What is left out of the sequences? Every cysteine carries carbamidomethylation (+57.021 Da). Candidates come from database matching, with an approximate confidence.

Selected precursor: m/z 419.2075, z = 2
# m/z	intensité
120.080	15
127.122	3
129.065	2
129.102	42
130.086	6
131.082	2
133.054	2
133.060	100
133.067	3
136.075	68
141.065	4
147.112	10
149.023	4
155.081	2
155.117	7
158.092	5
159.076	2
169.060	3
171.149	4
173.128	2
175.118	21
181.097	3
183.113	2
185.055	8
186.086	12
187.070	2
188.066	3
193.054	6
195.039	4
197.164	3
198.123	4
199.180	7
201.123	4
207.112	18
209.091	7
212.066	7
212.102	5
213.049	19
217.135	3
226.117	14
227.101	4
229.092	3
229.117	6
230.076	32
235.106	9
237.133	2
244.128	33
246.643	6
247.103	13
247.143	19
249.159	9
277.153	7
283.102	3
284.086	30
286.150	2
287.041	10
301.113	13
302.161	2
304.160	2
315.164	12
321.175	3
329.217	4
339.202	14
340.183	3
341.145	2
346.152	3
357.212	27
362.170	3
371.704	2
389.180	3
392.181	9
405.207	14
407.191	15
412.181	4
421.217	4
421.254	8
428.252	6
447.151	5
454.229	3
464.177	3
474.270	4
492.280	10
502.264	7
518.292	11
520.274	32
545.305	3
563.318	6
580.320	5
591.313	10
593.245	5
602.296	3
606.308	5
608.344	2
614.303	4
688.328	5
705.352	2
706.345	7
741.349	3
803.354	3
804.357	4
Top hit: KDLYANN
Chance of being right: 0.95
PTMs: none; Chemical formula: C36H56N10O13; Bonds covered: 5 of 6; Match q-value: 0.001; Termini: one end was not made by the enzyme; Residues the ladder does not order: K1-D2
Peaks accounted for:
133.060 → y1
136.075 → immonium Y
244.128 → b2
230.076 → y2-NH3
520.274 → b4
357.212 → b3
207.112 → int. YA-CO
226.117 → b2-H2O
339.202 → b3-H2O
301.113 → y3-NH3
247.103 → y2
186.086 → int. AN
492.280 → a4
591.313 → b5
249.159 → int. LY-CO
235.106 → int. YA
392.181 → int. DLY
277.153 → int. LY
502.264 → b4-H2O
563.318 → a5
229.117 → int. DL
688.328 → b6-NH3
158.092 → int. AN-CO
227.101 → b2-NH3
329.217 → a3
201.123 → int. DL-CO
229.092 → y2-H2O
340.183 → b3-NH3
464.177 → y4-NH3
705.352 → b6

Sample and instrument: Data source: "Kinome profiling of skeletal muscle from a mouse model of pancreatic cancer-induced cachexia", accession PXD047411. organism=Mus musculus. Recorded for this sample: strain: C57BL/6J; material: quadriceps muscle; extract: multiplexed kinase inhibitor bead enrichment. Peptides were generated by digestion with trypsin. Instrument used: Q Exactive HF. Fragmentation used: HCD.